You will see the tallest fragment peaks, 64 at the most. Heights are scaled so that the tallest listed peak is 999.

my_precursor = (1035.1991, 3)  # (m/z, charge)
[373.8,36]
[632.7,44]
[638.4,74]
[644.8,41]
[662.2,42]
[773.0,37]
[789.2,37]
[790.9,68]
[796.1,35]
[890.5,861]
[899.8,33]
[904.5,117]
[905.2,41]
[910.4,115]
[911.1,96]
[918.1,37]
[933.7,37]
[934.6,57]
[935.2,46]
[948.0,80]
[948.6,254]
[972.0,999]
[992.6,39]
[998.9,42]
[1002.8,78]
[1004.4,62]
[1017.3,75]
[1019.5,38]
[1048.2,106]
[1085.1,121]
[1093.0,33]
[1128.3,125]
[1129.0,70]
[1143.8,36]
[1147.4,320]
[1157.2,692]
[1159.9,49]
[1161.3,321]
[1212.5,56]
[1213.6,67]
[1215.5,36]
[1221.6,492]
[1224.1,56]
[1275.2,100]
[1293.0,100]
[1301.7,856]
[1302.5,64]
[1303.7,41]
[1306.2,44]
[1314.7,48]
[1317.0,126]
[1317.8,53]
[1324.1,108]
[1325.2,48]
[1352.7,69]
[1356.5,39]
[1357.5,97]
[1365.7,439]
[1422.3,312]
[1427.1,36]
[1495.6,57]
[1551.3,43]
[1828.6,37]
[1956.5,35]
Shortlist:
* IFIQC(cam)EGSLIYPMYIKPANMGSSVGISK, almost certain
Precursor error: +5.2 ppm
Bonds covered: 13 of 27
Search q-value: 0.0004
Taxon: Trichococcus patagoniensis
Interpreted peaks: b3 at 373.8, y13(2+) at 638.4, b5 at 662.2, b6 at 790.9, y17(2+) at 890.5, y25-18(3+) at 904.5, y25(3+) at 910.4, b8-17 at 918.1, b8 at 935.2, y26(3+) at 948.6, y18(2+) at 972.0, b9 at 1048.2, y20(2+) at 1085.1, y21(2+) at 1128.3, y12 at 1147.4, y22(2+) at 1157.2, b10 at 1161.3, y23-18(2+) at 1212.5, y23(2+) at 1221.6, y13 at 1275.2, y24(2+) at 1301.7, y25-18(2+) at 1356.5, y25(2+) at 1365.7, y26(2+) at 1422.3, y27(2+) at 1495.6, b15 at 1828.6, b16 at 1956.5

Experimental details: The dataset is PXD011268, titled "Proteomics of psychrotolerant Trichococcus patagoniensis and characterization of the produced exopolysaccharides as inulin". Organism: Trichococcus patagoniensis. The protease used was trypsin. Acquisition: CID on LTQ Orbitrap. Expect fragment mass errors of up to 0.5 m/z.